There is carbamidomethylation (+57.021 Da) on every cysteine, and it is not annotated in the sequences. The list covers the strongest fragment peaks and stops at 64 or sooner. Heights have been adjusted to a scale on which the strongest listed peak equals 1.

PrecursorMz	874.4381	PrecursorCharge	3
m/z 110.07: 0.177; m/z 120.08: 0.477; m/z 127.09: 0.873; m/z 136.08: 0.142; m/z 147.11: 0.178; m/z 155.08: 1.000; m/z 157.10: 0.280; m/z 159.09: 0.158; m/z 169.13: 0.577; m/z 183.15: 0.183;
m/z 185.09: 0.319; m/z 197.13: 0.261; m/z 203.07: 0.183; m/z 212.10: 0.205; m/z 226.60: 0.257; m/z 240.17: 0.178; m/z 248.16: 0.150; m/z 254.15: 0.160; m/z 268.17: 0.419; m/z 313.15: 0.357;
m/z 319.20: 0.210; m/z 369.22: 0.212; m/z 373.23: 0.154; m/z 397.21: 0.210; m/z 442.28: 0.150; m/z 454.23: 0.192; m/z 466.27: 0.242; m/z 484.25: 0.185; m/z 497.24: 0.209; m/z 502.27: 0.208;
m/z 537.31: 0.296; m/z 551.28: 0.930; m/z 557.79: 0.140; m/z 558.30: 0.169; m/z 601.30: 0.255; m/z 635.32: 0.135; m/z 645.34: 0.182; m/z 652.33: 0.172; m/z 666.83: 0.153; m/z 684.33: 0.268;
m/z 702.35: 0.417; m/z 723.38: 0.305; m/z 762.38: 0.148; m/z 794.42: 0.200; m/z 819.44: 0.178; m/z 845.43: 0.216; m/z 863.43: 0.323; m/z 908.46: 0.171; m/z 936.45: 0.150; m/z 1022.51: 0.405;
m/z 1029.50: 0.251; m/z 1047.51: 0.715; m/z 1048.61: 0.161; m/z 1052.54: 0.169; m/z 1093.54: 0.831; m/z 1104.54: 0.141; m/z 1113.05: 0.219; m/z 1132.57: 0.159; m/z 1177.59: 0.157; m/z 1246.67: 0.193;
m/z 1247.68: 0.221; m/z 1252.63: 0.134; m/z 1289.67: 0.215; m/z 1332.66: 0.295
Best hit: GPLENLLDHLDN[+0.9840]PVANNAWAFATK - about even; alternatively GPLEN[+0.9840]LLDHLDNPVANNAWAFATK - about even
Same sequence; the site is what is uncertain.
Organism: Arabidopsis thaliana
Assigned peaks (first sequence):
* 110.07 = H immonium
* 120.08 = F immonium
* 127.09 = a2
* 147.11 = y1
* 155.08 = b2
* 159.09 = W immonium
* 169.13 = int PV-CO
* 197.13 = int PV
* 240.17 = a3
* 248.16 = y2
* 268.17 = b3
* 319.20 = y3
* 397.21 = b4
* 454.23 = int PLEN
* 466.27 = y4
* 537.31 = y5
* 645.34 = y12++
* 666.83 = b12++
* 723.38 = y6
* 794.42 = y7
* 908.46 = y8
* 1022.51 = y9
* 1047.51 = y19-NH3++
* 1093.54 = y10
* 1104.54 = y20-NH3++
* 1113.05 = y20++
* 1177.59 = y21++
* 1289.67 = y12
* 1332.66 = b12

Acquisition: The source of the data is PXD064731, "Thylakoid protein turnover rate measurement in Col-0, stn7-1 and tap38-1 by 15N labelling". The sample derives from Arabidopsis thaliana. Conditions of this sample: strain: Col-0; genotype: wild type; treatment: 15N metabolic labelling. The enzyme used for digestion was trypsin. Mass spectrometer Orbitrap Exploris 240, fragmentation HCD.